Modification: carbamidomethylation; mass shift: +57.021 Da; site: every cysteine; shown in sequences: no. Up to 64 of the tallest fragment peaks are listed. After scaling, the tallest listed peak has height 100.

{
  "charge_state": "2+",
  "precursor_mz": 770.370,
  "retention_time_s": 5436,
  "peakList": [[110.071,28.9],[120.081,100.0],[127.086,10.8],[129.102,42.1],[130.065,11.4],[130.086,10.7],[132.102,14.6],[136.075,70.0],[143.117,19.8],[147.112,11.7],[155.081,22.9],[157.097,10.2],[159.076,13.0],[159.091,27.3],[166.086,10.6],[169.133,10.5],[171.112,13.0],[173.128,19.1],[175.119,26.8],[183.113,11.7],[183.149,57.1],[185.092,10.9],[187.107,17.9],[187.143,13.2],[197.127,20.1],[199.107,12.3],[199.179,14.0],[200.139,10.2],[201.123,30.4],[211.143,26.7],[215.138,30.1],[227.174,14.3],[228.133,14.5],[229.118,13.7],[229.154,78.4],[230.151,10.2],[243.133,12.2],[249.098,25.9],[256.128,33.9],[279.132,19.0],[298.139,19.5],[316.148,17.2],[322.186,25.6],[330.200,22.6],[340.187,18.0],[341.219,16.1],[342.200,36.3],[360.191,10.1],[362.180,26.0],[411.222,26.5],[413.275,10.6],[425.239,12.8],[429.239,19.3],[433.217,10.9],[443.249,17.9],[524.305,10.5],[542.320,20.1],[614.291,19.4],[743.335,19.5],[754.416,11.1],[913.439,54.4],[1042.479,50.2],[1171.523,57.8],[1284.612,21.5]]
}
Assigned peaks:
- 175.12: y1 +R
- 322.19: y2 +F
- 614.29: y4 +YE
- 743.34: y5 +E
- 913.44: y7 +GI
- 1042.48: y8 +E
- 1171.52: y9 +E
- 1284.61: y10 +L
- 159.08: b2 +TG
- 256.13: b3 +P
- 433.22: y3-H2O
- 228.13: a3
- 340.19: int PLE
- 120.08: immonium F
- 136.08: immonium Y
Suggested sequence: TGPLEEGIEYEFR 0.99
Matched intensity: 36% | Bond coverage: 9 of 12 | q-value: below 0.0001 | Observed mass: 1538.725 Da

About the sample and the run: Sample: Danio rerio. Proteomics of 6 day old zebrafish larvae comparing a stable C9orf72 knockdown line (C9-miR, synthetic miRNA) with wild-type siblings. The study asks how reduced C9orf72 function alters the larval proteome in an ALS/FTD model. Experimental condition: material: whole larvae; time: 6 days post fertilization. Proteins were digested with trypsin. These spectra were measured on Q Exactive.